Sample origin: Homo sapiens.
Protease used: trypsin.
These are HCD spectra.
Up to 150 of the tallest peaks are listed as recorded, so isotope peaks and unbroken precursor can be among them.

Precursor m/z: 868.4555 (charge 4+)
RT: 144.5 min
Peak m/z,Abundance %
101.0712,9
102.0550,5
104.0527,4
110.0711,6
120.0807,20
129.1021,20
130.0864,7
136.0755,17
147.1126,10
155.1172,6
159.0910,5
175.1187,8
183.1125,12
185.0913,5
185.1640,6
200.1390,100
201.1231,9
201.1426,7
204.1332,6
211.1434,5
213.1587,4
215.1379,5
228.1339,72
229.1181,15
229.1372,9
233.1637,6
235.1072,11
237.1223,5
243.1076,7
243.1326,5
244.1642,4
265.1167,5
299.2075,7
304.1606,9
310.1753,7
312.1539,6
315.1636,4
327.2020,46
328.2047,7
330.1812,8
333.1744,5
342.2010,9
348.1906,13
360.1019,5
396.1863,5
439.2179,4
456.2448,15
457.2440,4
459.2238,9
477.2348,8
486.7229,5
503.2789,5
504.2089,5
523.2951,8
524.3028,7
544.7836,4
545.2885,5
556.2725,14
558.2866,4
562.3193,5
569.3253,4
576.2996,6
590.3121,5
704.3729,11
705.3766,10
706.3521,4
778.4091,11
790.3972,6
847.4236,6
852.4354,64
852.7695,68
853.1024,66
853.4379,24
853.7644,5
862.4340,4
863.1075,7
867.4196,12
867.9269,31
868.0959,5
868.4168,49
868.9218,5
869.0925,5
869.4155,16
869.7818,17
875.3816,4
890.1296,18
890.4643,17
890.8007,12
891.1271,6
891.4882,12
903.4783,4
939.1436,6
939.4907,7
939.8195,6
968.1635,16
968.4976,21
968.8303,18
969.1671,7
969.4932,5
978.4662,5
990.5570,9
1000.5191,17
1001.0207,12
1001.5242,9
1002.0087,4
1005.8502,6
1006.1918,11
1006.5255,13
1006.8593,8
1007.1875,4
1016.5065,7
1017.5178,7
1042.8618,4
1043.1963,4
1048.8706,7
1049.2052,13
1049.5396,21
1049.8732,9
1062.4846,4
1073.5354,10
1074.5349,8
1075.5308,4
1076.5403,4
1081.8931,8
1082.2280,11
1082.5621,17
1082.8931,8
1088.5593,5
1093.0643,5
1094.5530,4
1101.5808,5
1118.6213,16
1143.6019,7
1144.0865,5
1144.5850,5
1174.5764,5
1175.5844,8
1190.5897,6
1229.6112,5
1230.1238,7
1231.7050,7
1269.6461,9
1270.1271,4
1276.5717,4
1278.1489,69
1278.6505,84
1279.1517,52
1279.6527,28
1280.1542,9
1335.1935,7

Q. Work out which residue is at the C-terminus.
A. Arginine, written R.

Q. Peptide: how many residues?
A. Residue count: 32.

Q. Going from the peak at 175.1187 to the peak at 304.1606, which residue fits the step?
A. A residue mass of 129.0426, that of glutamate (E), matches the observed gap of 129.0419.

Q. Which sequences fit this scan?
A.
1. NLVELSFLPGDTGKPDVLSASLEGQLTKQEER 0.99

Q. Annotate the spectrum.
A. 200.1390 (a2) | 1278.6505 (y24++ isotope) | 228.1339 (b2) | 1278.1489 (y24++) | 852.7695 (y24+++ isotope) | 853.1024 (y24+++ 2nd isotope) | 852.4354 (y24+++) | 1279.1517 (y24++ 2nd isotope) | 327.2020 (b3) | 1279.6527 (y24++ 3rd isotope) | 853.4379 (y24+++ 3rd isotope) | 968.4976 (y27+++ isotope) | 1049.5396 (y29+++ 2nd isotope) | 120.0807 (Imm-F) | 968.8303 (y27+++ 2nd isotope) | 890.1296 (y25+++) | 1000.5191 (y18++) | 1082.5621 (y30+++ 2nd isotope) | 890.4643 (y25+++ isotope) | 968.1635 (y27+++) | 456.2448 (b4) | 229.1181 (internal-VE) | 556.2725 (internal-PGDTGK) | 348.1906 (internal-LSF) | 1049.2052 (y29+++ isotope) | 1006.5255 (y28+++ 2nd isotope) | 1001.0207 (y18++ isotope) | 890.8007 (y25+++ 2nd isotope) | 183.1125 (internal-LS-H2O) | 235.1072 (internal-SF) | 1082.2280 (y30+++ isotope) | 1006.1918 (y28+++ isotope) | 1001.5242 (y18++ 2nd isotope) | 101.0712 (Imm-Q) | 304.1606 (y2) | 201.1231 (internal-LS) | 1269.6461 (b12-NH3) | 342.2010 (internal-LVE) | 1049.8732 (y29+++ 3rd isotope) | 229.1372 (b2 isotope) | 330.1812 (internal-LSF-H2O) | 1081.8931 (y30+++) | 1006.8593 (y28+++ 3rd isotope) | 1082.8931 (y30+++ 3rd isotope) | 175.1187 (y1) | 477.2348 (internal-ELSF) | 201.1426 (a2 isotope) | 1048.8706 (y29+++) | 1143.6019 (y21++) | 328.2047 (b3 isotope) | 299.2075 (a3) | 939.4907 (b18-H2O++) | 969.1671 (y27+++ 3rd isotope) | 310.1753 (b3-NH3) | 312.1539 (internal-PDV) | 185.1640 (internal-LV-CO) | 1005.8502 (y28+++) | 891.1271 (y25+++ 3rd isotope) | 939.1436 (y26+++) | 790.3972 (y6) | 243.1326 (internal-EL) | 215.1379 (internal-LT) | 1088.5593 (y9) | 545.2885 (y9++ isotope) | 102.0550 (Imm-E) | 1229.6112 (y23++) | 211.1434 (internal-LP) | 1093.0643 (y20++) | 213.1587 (internal-LV) | 569.3253 (b5) | 457.2440 (b4 isotope) | 439.2179 (b4-NH3) | 903.4783 (y7) | 544.7836 (y9++)

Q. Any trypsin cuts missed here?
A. Count: 1. Location: after K28.